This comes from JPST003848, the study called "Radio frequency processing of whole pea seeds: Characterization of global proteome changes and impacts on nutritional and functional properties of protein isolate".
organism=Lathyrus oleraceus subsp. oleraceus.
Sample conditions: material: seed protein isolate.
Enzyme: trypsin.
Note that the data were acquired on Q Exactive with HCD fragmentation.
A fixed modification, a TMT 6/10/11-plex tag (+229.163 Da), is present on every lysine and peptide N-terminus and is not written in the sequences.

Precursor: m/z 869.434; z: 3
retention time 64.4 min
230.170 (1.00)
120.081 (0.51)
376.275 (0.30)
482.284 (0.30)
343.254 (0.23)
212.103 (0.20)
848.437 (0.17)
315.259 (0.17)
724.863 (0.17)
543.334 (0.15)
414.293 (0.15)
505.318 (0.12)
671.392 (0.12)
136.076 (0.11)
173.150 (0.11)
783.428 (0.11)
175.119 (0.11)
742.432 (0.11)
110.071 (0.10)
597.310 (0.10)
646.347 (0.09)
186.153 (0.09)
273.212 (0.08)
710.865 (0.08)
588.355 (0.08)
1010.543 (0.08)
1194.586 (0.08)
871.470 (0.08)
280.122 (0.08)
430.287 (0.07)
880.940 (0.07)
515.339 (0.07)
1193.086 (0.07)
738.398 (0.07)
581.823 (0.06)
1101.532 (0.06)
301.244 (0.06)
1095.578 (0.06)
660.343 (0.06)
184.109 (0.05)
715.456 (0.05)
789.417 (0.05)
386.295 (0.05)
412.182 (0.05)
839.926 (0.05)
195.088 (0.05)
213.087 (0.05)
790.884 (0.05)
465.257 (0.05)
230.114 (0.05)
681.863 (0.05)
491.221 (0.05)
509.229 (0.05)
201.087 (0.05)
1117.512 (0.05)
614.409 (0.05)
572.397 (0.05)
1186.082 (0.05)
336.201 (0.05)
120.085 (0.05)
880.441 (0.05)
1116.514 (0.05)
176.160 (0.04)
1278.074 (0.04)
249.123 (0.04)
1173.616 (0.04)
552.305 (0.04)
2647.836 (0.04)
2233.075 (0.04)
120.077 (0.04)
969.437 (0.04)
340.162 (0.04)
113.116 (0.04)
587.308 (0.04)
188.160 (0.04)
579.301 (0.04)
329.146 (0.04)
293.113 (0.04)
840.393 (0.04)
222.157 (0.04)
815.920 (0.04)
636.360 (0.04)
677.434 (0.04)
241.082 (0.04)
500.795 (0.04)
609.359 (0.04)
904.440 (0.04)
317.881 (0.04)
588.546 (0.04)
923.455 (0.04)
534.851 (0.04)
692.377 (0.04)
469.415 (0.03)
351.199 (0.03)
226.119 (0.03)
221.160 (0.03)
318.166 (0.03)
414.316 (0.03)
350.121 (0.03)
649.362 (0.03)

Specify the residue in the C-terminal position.
Lysine, symbol K.

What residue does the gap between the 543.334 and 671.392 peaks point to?
For a gap of 128.058, the match is glutamine (Q), with residue mass 128.059.

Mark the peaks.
{"immonium F": 120.081, "immonium Y": 136.076, "intact tag": 230.170, "a1+": 315.259, "internal-AEQ": 329.146, "b1+": 343.254, "y1+": 376.275, "a2+": 386.295, "b2+": 414.293, "y2+": 505.318, "a3+": 515.339, "b3+": 543.334, "b8-NH3++": 587.308, "y3+": 636.360, "b9++": 660.343, "b4+": 671.392, "b10++": 724.863, "b5+": 742.432, "y4+": 783.428, "b6+": 871.470, "b7-NH3+": 1010.543, "b8-NH3+": 1173.616}

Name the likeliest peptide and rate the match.
1. LAEQAERYEEM(ox)VEFMEK (good, 95%)

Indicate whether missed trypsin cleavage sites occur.
1 left uncut: after R7.

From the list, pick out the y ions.
y1, y2, y3 and y4.

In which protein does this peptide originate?
14-3-3-like protein (P46266, Pisum sativum), residues 17 to 33 (other genes whose proteins hold it: 3).